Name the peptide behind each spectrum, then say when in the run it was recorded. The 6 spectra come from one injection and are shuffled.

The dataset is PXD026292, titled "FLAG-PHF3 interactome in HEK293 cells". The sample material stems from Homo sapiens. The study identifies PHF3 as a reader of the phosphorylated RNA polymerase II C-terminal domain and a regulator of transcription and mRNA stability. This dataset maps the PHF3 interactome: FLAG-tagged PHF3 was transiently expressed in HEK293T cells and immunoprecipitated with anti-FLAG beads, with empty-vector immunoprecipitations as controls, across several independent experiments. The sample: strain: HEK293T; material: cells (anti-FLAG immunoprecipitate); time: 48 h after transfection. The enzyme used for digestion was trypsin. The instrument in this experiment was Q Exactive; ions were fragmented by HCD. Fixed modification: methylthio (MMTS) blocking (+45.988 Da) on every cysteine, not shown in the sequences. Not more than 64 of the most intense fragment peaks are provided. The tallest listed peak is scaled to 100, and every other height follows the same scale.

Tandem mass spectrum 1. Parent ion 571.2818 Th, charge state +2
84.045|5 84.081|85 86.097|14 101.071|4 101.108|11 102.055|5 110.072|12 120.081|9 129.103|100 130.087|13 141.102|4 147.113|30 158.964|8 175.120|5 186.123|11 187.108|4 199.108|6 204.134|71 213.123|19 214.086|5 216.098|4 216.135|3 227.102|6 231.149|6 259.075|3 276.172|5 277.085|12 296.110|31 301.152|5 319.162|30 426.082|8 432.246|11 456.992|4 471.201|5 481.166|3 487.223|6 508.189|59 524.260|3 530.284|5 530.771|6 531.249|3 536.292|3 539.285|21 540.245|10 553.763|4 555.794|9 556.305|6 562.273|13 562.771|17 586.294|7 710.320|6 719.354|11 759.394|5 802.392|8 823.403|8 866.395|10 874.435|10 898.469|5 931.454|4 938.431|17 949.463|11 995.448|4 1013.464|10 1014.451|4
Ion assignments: {"imm E-H2O": 84.045, "imm K-NH3": 84.081, "imm L/I": 86.097, "a1": 101.108, "imm E": 102.055, "imm F": 120.081, "y1-H2O": 129.103, "y1-NH3": 130.087, "y1": 147.113, "y2-H2O": 186.123, "y2-NH3": 187.108, "y2": 204.134, "b2": 276.172, "y3-H2O": 301.152, "y3": 319.162, "y4": 432.246, "p-CH4SO++": 539.285, "p-H2O++": 562.273, "p-NH3++": 562.771, "b6": 710.320, "y7": 719.354, "y8-CH4SO": 802.392, "b7": 823.403, "y8": 866.395, "b8-CH4SO": 874.435, "b9-CH4SO": 931.454, "b8": 938.431, "y9-CH4SO": 949.463, "b9": 995.448, "y9": 1013.464}
Best candidate: KFM(ox)GTELN(deam)GK
P(correct): 99%
Recorded at 36.5 min

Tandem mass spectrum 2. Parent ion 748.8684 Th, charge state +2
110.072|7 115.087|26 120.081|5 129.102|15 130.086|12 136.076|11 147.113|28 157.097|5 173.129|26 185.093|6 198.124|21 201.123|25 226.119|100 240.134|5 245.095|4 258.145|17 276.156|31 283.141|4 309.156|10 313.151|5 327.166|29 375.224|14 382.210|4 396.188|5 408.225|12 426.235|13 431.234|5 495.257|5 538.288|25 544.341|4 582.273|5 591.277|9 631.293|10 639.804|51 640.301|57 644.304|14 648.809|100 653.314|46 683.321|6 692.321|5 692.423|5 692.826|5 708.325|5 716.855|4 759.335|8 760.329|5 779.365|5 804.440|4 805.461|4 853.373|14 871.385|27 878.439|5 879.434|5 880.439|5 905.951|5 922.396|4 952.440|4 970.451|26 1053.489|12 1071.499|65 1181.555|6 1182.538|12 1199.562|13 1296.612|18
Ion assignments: {"y1-H2O": 129.102, "y1-NH3": 130.086, "imm Y": 136.076, "y1": 147.113, "internal SP-CO": 157.097, "a2": 173.129, "internal SP": 185.093, "internal PQ-CO": 198.124, "b2": 201.123, "internal PQ": 226.119, "y2-H2O": 258.145, "y2": 276.156, "internal PQT-H2O": 309.156, "internal SPQ": 313.151, "internal PQT": 327.166, "y3": 375.224, "b4-H2O": 408.225, "b4": 426.235, "y4": 538.288, "y9-H2O++": 591.277, "y10-H2O++": 639.804, "y10-NH3++": 640.301, "internal PQTVW(diox)": 644.304, "y10++": 648.809, "y5": 653.314, "y11-H2O++": 683.321, "y11++": 692.321, "y11++ isotope": 692.826, "internal PQTVW(diox)D": 759.335, "y6-H2O": 853.373, "y6": 871.385, "y7-H2O": 952.440, "y7": 970.451, "y8-H2O": 1053.489, "y8": 1071.499, "y9-H2O": 1181.555, "y9-NH3": 1182.538, "y9": 1199.562, "y10": 1296.612}
Best candidate: ISPQTVW(diox)DYVEK
P(correct): 90%
Recorded at 121.9 min

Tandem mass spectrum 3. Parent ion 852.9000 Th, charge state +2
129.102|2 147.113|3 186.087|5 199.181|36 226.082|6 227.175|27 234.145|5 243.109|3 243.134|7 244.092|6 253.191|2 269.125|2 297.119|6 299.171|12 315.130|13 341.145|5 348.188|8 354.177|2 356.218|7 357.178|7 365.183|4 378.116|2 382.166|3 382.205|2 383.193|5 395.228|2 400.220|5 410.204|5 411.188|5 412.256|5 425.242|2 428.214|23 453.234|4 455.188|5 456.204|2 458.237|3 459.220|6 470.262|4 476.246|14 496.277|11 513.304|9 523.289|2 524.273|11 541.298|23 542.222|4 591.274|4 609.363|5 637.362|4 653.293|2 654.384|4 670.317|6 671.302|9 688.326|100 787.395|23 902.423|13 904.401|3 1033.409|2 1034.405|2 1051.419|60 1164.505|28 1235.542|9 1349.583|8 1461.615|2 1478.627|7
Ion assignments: {"y1-H2O": 129.102, "y1": 147.113, "internal NA": 186.087, "a2": 199.181, "internal EN-H2O": 226.082, "b2": 227.175, "y2": 234.145, "internal QN": 243.109, "internal LE": 243.134, "internal EN": 244.092, "internal ENA-H2O": 297.119, "internal NAI": 299.171, "internal ENA": 315.130, "internal PDQ": 341.145, "y3": 348.188, "b3": 356.218, "internal LEN": 357.178, "internal ICD": 378.116, "internal LENA": 428.214, "b4-NH3": 453.234, "internal PDQN": 455.188, "y4-H2O": 458.237, "y4-NH3": 459.220, "b4": 470.262, "y4": 476.246, "a5": 513.304, "b5-H2O": 523.289, "b5-NH3": 524.273, "b5": 541.298, "internal PDQNS": 542.222, "y5": 591.274, "b6-NH3": 637.362, "b6": 654.384, "y6-H2O": 670.317, "y6-NH3": 671.302, "y6": 688.326, "y7": 787.395, "y8": 902.423, "y9-H2O": 1033.409, "y9-H2O isotope": 1034.405, "y9": 1051.419, "y10": 1164.505, "y11": 1235.542, "y12": 1349.583, "y13": 1478.627}
Best candidate: ILENAICDVPDQNSK
P(correct): 99%
Recorded at 121.3 min

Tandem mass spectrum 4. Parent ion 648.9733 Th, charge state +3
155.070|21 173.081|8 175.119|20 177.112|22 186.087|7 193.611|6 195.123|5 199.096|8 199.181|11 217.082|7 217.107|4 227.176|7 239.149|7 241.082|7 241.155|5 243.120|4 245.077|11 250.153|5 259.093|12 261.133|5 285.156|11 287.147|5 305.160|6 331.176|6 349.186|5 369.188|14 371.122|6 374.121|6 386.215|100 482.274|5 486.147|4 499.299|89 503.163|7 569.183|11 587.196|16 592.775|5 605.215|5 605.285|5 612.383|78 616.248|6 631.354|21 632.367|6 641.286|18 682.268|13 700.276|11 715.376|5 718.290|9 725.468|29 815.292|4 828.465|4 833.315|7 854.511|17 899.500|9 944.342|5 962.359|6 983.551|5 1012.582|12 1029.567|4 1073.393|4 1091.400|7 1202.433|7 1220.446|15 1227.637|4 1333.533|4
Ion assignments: {"y1": 175.119, "y3++": 193.611, "internal LI-CO": 199.181, "b2": 217.082, "internal LI": 227.176, "internal EE-H2O": 241.082, "internal DE": 245.077, "y4++": 250.153, "internal EE": 259.093, "y3-NH3": 369.188, "b4-H2O": 371.122, "internal DEE": 374.121, "y3": 386.215, "y4-NH3": 482.274, "b5-H2O": 486.147, "y4": 499.299, "internal DEEE": 503.163, "b6-H2O": 587.196, "y5": 612.383, "b7-H2O": 700.276, "b7": 718.290, "y6": 725.468, "b8": 833.315, "y7": 854.511, "b9-H2O": 944.342, "b9": 962.359, "y8": 983.551, "b10-H2O": 1073.393, "b10": 1091.400, "b11-H2O": 1202.433, "b11": 1220.446, "b12": 1333.533}
Best candidate: ESGN(deam)DTIDEEELILPNR
P(correct): 95%
Recorded at 133.2 min

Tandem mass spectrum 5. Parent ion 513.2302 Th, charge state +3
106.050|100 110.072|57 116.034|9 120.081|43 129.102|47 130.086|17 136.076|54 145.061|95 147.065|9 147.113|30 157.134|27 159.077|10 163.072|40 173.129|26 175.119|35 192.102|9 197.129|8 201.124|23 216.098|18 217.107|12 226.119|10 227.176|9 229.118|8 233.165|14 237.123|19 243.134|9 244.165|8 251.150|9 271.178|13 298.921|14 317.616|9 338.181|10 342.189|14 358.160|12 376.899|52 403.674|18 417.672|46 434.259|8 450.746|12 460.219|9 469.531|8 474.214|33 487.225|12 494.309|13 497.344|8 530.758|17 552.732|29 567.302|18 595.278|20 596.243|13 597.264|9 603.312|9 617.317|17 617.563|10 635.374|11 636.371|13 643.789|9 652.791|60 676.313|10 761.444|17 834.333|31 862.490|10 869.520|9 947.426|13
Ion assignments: {"y1": 106.050, "imm H": 110.072, "y2-H2O": 145.061, "y2": 163.072, "a2": 173.129, "b2": 201.124, "y3-H2O": 216.098, "internal IL": 227.176, "internal LE": 243.134, "internal HI": 251.150, "b3": 338.181, "internal LED": 358.160, "b7++": 417.672, "b8++": 474.214, "b9++": 530.758, "b10++": 595.278, "b11-H2O++": 643.789, "b11++": 652.791, "b7": 834.333, "b8": 947.426}
Best candidate: LSHEDDHILEDAGS
P(correct): 99%
Recorded at 69.5 min

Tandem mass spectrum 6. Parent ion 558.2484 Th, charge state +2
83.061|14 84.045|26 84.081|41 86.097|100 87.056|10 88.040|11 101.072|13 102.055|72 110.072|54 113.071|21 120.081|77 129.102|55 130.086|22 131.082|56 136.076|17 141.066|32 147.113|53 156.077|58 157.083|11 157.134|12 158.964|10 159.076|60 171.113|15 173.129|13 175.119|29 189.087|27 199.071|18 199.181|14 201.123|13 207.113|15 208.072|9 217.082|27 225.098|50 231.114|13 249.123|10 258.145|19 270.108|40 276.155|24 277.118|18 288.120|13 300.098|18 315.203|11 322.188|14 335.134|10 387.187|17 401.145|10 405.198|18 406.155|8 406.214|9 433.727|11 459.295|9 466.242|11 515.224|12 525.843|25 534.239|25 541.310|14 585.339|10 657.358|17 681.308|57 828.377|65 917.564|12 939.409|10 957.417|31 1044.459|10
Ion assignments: {"imm E-H2O": 84.045, "imm K-NH3": 84.081, "imm E": 102.055, "imm F": 120.081, "y1-H2O": 129.102, "y1-NH3": 130.086, "a2": 131.082, "b2-H2O": 141.066, "y1": 147.113, "b2": 159.076, "y2-H2O": 258.145, "b3-H2O": 270.108, "y2": 276.155, "b3": 288.120, "y3-H2O": 387.187, "y3": 405.198, "y4": 534.239, "y5": 681.308, "y6": 828.377, "y7-H2O": 939.409, "y7": 957.417, "y8": 1044.459}
Best candidate: ASEFFEEEK
P(correct): 99%
Recorded at 73.7 min